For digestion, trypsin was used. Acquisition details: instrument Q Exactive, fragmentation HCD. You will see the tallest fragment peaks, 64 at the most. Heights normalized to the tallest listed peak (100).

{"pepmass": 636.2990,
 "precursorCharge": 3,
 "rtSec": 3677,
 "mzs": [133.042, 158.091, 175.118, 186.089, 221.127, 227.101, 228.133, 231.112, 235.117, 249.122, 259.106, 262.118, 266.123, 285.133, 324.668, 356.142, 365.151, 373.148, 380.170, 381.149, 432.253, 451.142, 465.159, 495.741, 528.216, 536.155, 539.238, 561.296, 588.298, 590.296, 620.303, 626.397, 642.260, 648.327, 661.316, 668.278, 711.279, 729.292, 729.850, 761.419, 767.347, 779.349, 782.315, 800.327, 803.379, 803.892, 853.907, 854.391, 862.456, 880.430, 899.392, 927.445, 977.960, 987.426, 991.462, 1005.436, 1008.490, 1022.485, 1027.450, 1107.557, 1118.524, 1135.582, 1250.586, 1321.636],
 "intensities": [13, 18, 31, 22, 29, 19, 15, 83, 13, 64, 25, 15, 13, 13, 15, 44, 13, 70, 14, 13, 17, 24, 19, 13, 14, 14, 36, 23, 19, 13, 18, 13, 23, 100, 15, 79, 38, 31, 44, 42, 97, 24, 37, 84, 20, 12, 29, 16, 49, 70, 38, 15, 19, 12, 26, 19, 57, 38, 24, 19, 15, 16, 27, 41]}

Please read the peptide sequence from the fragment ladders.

At charge 3+, a precursor m/z of 636.2990 gives a neutral mass of 1905.875 Da.

For the y series, read from the C-terminus and start from water plus a proton (19.018):
y1 175.118: +156.100 = R
y ion 539.238: +364.120 = a gap, not read here
y ion 668.278: +129.040 = E
y ion 767.347: +99.069 = V
y ion 880.430: +113.083 = L/I
y ion 1008.490: +128.060 = Q
y ion 1107.557: +99.067 = V
Between the last y ion and the whole peptide (MH+): 799.33 = a gap, not read here

Here is the b series, read from the N-terminus and starting from a proton (1.007):
b2 266.123: +265.116 = tentatively H + Q, order unknown
b3 381.149: +115.026 = D
b4 528.216: +147.067 = F
b5 642.260: +114.044 = N
b6 729.292: +87.032 = S
b7 800.327: +71.035 = A
b8 899.392: +99.065 = V
b9 1027.450: +128.058 = Q

Partial sequence: [265.116]DFNSAVQLVE[364.120]R. L stands for leucine or isoleucine, which have the same mass.

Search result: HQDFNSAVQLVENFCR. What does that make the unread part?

The gap of 265.116 is HQ, calculated 265.117.
The gap of 364.120 is NFC, calculated 364.121.
Peptide mass: 1905.879 Da (calculated).

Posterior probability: 99%
Assigned peaks: y1 (175.118) | y4 (539.238) | y5 (668.278) | y6 (767.347) | y7 (880.430) | y8 (1008.490) | y9 (1107.557) | b2 (266.123) | b3 (381.149) | b4 (528.216) | b5 (642.260) | b6 (729.292) | b6++ (365.151) | b7 (800.327) | b8 (899.392) | b9 (1027.450) | b11++ (620.303) | y1-NH3 (158.091) | y8-NH3 (991.462) | y8-H2O++ (495.741) | b6-H2O (711.279) | b6-H2O++ (356.142) | b7-H2O (782.315) | int(VQ) (228.133) | int(FN) (262.118)